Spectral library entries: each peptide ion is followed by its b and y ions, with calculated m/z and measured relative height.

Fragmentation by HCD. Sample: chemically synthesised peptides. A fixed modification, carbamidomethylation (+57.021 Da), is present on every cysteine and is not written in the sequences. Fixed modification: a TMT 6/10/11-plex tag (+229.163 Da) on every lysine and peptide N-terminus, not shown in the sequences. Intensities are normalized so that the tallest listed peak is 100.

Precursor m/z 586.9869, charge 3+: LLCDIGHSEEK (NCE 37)
343.254 19 b1
376.276 23 y1
429.730 17 y5(2+)
456.338 18 b2
458.240 7 y6(2+)
505.318 25 y2
514.782 4 y7(2+)
519.784 6 b7(2+)
563.300 5 b8(2+)
616.369 13 b3
627.821 2 b9(2+)
634.361 32 y3
652.311 1 y9(2+)
692.342 2 b10(2+)
708.853 1 y10(2+)
721.393 82 y4
731.396 100 b4
844.480 18 b5
858.452 6 y5
901.501 52 b6
915.473 11 y6
1028.557 1 y7

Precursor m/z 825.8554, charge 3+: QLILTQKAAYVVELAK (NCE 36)
358.229 50 b1
376.276 83 y1
447.313 33 y2
471.313 44 b2
560.397 44 y3
584.397 39 b3
642.426 44 b7(2+)
677.945 50 b8(2+)
689.440 44 y4
697.481 28 b4
713.463 89 b9(2+)
775.490 44 y10(2+)
788.508 67 y5
794.995 100 b10(2+)
839.519 17 y11(2+)
844.529 83 b11(2+)
887.576 39 y6
890.043 33 y12(2+)
894.063 39 b12(2+)
926.587 11 b6
946.585 39 y13(2+)
958.585 67 b13(2+)
1003.127 28 y14(2+)
1015.127 17 b14(2+)
1050.640 50 y7
1059.669 33 y15(2+)
1121.677 28 y8
1192.714 22 y9

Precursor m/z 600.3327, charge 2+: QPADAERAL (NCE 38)
132.102 5 y1
203.139 7 y2
358.229 100 b1
359.240 31 y3
421.722 2 y8(2+)
455.282 2 b2
488.283 2 y4
499.267 21 b7(2+)
526.319 6 b3
534.785 3 b8(2+)
559.320 58 y5
641.346 43 b4
674.347 4 y6
712.383 11 b5
745.384 3 y7
841.425 9 b6
842.437 56 y8

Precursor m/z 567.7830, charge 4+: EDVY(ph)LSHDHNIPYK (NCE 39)
318.700 44 y3(2+)
359.213 6 b1
376.276 68 y1
469.204 9 b9(3+)
474.240 23 b2
507.219 36 b10(3+)
539.339 64 y2
544.913 2 b11(3+)
573.308 22 b3
577.260 4 b7(2+)
634.773 29 b8(2+)
636.392 100 y3
703.303 32 b9(2+)
749.476 1 y4
760.324 37 b10(2+)
816.338 12 b4
816.866 4 b11(2+)
929.422 4 b5
1016.454 2 b6
1153.513 1 b7
1268.540 4 b8

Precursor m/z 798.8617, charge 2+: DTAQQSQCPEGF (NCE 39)
166.086 38 y1
223.108 11 y2
345.197 56 b1
352.150 6 y3
446.245 49 b2
449.203 40 y4
517.282 77 b3
609.234 5 y5
645.341 100 b4
773.399 59 b5
860.431 34 b6
988.490 29 b7
1148.520 8 b8

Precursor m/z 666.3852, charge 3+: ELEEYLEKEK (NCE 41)
359.213 100 b1
376.276 69 y1
431.792 44 y3(2+)
472.297 44 b2
496.313 16 y4(2+)
505.318 46 y2
552.855 22 y5(2+)
601.339 55 b3
634.387 39 y6(2+)
698.908 30 y7(2+)
730.382 95 b4
746.919 24 b8(2+)
763.429 33 y8(2+)
811.440 23 b9(2+)
819.971 44 y9(2+)
862.576 24 y3
893.445 56 b5
991.619 27 y4
1006.529 42 b6
1104.703 19 y5
1135.572 36 b7
1267.766 14 y6

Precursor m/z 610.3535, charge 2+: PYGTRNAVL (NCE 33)
132.102 5 y1
231.170 14 y2
402.732 23 b5(2+)
459.753 17 b6(2+)
490.286 12 b2
495.272 33 b7(2+)
544.806 100 b8(2+)
547.308 5 b3
572.352 3 y5
648.355 8 b4
730.421 13 y7
804.457 2 b5
893.484 10 y8
989.537 3 b7

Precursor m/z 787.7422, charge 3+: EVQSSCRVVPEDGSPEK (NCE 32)
301.689 3 y3(2+)
359.213 15 b1
376.276 15 y1
458.281 8 b2
538.771 9 b7(2+)
544.277 13 y8(2+)
586.340 6 b3
588.306 6 b8(2+)
593.811 2 y9(2+)
602.371 18 y3
637.840 24 b9(2+)
673.372 3 b4
689.403 3 y4
721.396 2 y11(2+)
746.425 61 y5
750.888 11 b11(2+)
760.404 7 b5
801.411 1 y12(2+)
808.401 100 b12(2+)
836.912 3 b13(2+)
844.927 2 y13(2+)
861.452 7 y6
880.428 8 b14(2+)
888.443 4 y14(2+)
920.435 2 b6
952.473 4 y15(2+)
990.494 2 y7
993.475 5 b16(2+)
1002.007 8 y16(2+)
1087.547 15 y8
1274.672 2 b9
1285.684 1 y10

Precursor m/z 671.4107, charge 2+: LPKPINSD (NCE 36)
221.077 1 y2
335.120 3 y3
343.254 56 b1
440.307 2 b2
500.287 4 y7(2+)
504.355 15 b5(2+)
545.257 19 y5
561.376 20 b6(2+)
604.892 8 b7(2+)
797.565 7 b3
902.514 9 y6
999.567 100 y7
1007.702 1 b5

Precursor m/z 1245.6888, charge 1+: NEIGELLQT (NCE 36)
344.213 27 b1
473.256 99 b2
586.340 32 b3
643.361 31 b4
772.404 100 b5
885.488 36 b6
998.572 11 b7
1126.631 3 b8

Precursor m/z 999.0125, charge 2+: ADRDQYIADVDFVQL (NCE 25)
260.160 24 y2
301.207 2 b1
359.229 6 y3
416.234 9 b2
506.297 2 y4
546.288 4 b7(2+)
572.335 2 b3
581.806 5 b8(2+)
621.324 1 y5
639.320 57 b9(2+)
687.362 13 b4
688.854 15 b10(2+)
720.393 4 y6
746.367 100 b11(2+)
815.421 2 b5
819.902 78 b12(2+)
869.436 95 b13(2+)
906.457 2 y8
933.465 90 b14(2+)
978.484 4 b6
1091.568 7 b7
1162.605 4 b8
1277.632 11 b9
1310.663 1 y11
1376.701 4 b10
1491.728 6 b11
1581.791 2 y13
1638.796 4 b12
1737.865 6 b13

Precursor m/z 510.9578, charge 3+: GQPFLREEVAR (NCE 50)
175.119 57 y1
246.156 7 y2
287.192 32 b1
345.224 10 y3
415.250 100 b2
436.751 1 y7(2+)
464.782 5 b6(2+)
474.267 9 y4
512.303 4 b3
558.812 1 y9(2+)
593.825 3 b8(2+)
603.310 10 y5
643.359 2 b9(2+)
659.371 11 b4